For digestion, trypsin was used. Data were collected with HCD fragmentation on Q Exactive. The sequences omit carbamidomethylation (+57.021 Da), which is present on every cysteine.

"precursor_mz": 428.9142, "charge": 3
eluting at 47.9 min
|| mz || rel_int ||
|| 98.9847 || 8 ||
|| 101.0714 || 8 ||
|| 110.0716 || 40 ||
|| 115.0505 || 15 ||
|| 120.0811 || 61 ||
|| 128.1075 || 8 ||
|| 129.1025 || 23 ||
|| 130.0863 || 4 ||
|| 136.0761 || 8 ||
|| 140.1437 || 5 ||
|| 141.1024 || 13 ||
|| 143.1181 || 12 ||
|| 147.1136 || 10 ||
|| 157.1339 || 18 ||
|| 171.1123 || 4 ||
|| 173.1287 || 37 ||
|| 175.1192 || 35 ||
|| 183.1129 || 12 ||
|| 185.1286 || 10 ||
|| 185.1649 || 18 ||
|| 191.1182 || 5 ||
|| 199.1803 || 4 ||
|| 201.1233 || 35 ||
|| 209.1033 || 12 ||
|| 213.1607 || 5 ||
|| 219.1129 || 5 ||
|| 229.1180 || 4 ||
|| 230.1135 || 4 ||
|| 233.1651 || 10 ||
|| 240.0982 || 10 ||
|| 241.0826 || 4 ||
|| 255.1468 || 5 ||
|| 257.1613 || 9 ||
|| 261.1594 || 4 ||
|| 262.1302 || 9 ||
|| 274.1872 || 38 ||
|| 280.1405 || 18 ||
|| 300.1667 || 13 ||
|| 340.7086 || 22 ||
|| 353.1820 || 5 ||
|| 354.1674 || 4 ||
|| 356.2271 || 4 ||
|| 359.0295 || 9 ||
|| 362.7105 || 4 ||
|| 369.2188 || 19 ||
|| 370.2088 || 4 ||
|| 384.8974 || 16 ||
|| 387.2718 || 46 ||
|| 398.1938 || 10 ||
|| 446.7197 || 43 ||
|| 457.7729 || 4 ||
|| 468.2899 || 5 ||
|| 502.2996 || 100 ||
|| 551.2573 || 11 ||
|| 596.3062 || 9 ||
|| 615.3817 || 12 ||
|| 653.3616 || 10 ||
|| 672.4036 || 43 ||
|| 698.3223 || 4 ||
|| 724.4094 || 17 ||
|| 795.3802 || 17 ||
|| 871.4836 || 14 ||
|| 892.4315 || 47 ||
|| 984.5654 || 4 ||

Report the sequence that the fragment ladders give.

The precursor at m/z 428.9142 with charge 3+ has a neutral mass of 1283.721 Da.

y ladder from the C-terminus, baseline water + proton = 19.018:
y1 175.1192: +156.1014 = R
y2 274.1872: +99.0680 = V
y3 387.2718: +113.0846 = L/I
y4 502.2996: +115.0278 = D
y5 615.3817: +113.0821 = L/I
y6 672.4036: +57.0219 = G
Spacing between the final y ion and MH+: 612.32 = an unresolved gap

These steps get as far as [612.32]GLDLVR, leaving the gaps open. Each L may be isoleucine.

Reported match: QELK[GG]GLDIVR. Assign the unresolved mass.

612.32: QELK[GG], 612.323 by calculation
Whole peptide: calculated 1283.720 Da, measured 1283.721.

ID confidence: 99%
Interpreted peaks: [(101.0714, "a(1)"), (175.1192, "y(1)"), (230.1135, "a(2)"), (240.0982, "b(2)-18"), (241.0826, "b(2)-17"), (257.1613, "y(2)-17"), (274.1872, "y(2)"), (353.1820, "b(3)-18"), (354.1674, "b(3)-17"), (387.2718, "y(3)"), (457.7729, "y(7)^2+"), (502.2996, "y(4)"), (596.3062, "b(4)-17"), (615.3817, "y(5)"), (672.4036, "y(6)")]